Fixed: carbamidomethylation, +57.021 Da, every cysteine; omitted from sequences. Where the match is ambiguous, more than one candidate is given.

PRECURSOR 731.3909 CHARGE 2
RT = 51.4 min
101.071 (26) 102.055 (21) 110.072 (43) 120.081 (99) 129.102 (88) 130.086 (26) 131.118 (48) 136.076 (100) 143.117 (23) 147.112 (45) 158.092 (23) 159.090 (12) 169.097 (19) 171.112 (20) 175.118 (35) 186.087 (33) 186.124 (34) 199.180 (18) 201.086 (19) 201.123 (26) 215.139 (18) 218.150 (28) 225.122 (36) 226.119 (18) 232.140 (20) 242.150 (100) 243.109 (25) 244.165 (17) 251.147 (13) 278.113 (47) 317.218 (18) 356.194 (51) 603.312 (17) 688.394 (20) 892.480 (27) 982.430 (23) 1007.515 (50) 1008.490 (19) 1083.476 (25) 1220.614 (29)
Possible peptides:
1. IQNVDGFSANVVAK (secure)
Modifications: none
Molecular formula: C64H104N18O21
Monoisotopic mass: 1460.7623 Da
Bond coverage: 8 of 13
Protein match: DoxX family protein (PANT1444_LOCUS16820, A0A7S0F5G7)
Residues: 79-92
Observed mass: 1460.767 Da
Labelled peaks: 101.071: imm Q, 120.081: imm F, 129.102: y1-H2O, 130.086: y1-NH3, 143.117: internal-VA-CO, 147.112: y1, 158.092: internal-AN-CO, 171.112: internal-VA, 186.087: internal-AN, 201.123: y2-NH3, 218.150: y2, 225.122: b2-NH3, 242.150: b2, 243.109: internal-QN, 317.218: y3, 356.194: b3, 688.394: y7, 892.480: y9, 1007.515: y10, 1220.614: y12

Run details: This one is from Phaeocystis antarctica. Tryptic digests of culture proteins; trap and C18 reverse-phase nano-LC (140 min gradient) on a Q Exactive Orbitrap, data-dependent top-10 MS2, label-free. Protein cleavage by trypsin. Spectrometer: Q Exactive.